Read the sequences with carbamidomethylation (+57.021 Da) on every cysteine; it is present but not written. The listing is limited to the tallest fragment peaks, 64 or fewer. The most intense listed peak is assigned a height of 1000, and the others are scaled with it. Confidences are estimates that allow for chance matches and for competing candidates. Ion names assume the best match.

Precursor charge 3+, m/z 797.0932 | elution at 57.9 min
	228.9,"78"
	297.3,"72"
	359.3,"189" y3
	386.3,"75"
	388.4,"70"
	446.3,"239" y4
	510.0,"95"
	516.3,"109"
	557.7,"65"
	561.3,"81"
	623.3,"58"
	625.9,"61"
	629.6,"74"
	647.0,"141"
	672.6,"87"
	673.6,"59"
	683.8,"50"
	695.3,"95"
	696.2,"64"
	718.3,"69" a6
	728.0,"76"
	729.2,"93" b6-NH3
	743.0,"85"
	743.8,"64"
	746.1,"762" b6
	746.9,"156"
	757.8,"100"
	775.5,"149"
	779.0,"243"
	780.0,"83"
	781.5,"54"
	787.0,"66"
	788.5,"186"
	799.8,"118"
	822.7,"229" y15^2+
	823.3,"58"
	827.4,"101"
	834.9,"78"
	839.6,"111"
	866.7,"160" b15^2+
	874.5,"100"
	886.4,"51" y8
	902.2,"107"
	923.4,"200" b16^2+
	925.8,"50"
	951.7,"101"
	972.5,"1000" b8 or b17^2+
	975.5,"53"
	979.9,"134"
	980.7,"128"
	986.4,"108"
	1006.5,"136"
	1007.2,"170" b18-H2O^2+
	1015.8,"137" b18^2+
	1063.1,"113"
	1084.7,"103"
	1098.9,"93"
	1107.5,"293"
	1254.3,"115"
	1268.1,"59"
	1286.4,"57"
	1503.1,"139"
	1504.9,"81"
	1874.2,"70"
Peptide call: LFEQEVPEIFDGVVEIVSIAR - 0.90
PTMs: none
Calculated mass: 2388.2577 Da
Mass error: +0.0 ppm
Cleavages seen: 6 of 20
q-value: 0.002
Organism: Trichococcus patagoniensis
Neutral mass: 2388.258 Da
Residues the ladder does not order: L1-V6, P7-V13, V14-E15, I19-R21

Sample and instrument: The origin of the sample is Trichococcus patagoniensis. Experimental condition: strain: DSM 18806T; material: cells; treatment: growth at 30 °C; extract: French press lysate, in-gel tryptic digest; fraction: gel slice b. Proteins were proteolysed with trypsin. Mass spectrometer LTQ Orbitrap, fragmentation CID. MS2 resolution: low (0.5 m/z tolerance).